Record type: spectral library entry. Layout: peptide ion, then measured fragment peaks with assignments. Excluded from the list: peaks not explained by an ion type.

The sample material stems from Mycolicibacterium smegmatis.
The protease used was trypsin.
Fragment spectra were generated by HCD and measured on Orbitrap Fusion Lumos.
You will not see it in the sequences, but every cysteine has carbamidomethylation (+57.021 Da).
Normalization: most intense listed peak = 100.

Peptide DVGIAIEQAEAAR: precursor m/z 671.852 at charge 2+
175.118 20 y1
187.107 29 a2
215.102 23 b2
242.149 15 int GIA
246.156 9 y2
272.123 77 b3
317.193 18 y3
357.212 26 a4
385.205 13 b4
446.234 13 y4
456.242 22 b5
517.272 10 y5
645.330 25 y6
774.371 60 y7
887.455 62 y8
958.491 100 y9
1128.598 16 y11
Conf.: 99%

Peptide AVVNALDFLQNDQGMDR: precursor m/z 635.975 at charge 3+
171.112 50 b2
175.118 58 y1
290.144 23 y2
455.260 27 b5
473.195 35 y8-H2O^2
478.205 58 y4
589.239 37 y5-NH3
606.259 32 y5
721.292 32 y6
818.307 43 y7-NH3
830.434 43 b8
835.333 100 y7
946.364 71 y8-NH3
963.382 45 y8
1076.473 24 y9
Conf.: 99%

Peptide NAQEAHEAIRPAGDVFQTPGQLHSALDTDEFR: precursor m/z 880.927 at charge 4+
158.091 21 a2
175.118 8 y1
186.086 13 b2
258.106 13 int QE
283.138 28 int PGQ
297.117 8 b3-NH3
314.144 27 b3
322.186 47 y2
329.144 7 int AQE
396.222 6 int PGQL
443.186 14 b4
451.228 39 y3
497.198 6 b5-NH3
514.221 7 b5
560.775 11 b10^2
586.767 16 y10-H2O^2
595.773 43 y10^2
651.283 13 b6
667.302 49 y5
730.845 31 b14^2
782.329 26 y6
793.380 52 y14^2
917.942 30 b17^2
966.450 45 y8
968.463 36 b18^2
1053.481 100 y9
1109.531 23 b21^2
1166.073 20 b22^2
1190.539 60 y10
1303.625 14 y11
1585.756 19 y14
Conf.: 99%

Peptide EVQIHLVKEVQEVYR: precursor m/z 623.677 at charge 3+
175.118 11 y1
201.122 61 a2
211.107 17 b2-H2O
223.154 11 int IH-CO
228.133 10 int VQ
229.117 14 b2
251.149 24 int IH
321.154 7 y2-NH3
338.181 13 y2
339.165 44 b3-H2O
350.217 7 int HLV
357.175 25 b3
364.233 10 int IHL
437.249 19 y3
474.283 5 b8^2
492.292 4 int QIHL
525.780 22 y8^2
566.291 46 y4
617.673 100 parent-H2O^3
694.349 63 y5
700.385 83 y11^2
756.926 34 y12^2
793.416 40 y6
801.457 28 b7-H2O
812.445 36 y13-NH3^2
820.956 40 y13^2
922.458 38 y7
1050.553 26 y8
1058.591 4 b9-H2O
1149.620 33 y9
1262.703 12 y10
Conf.: 99%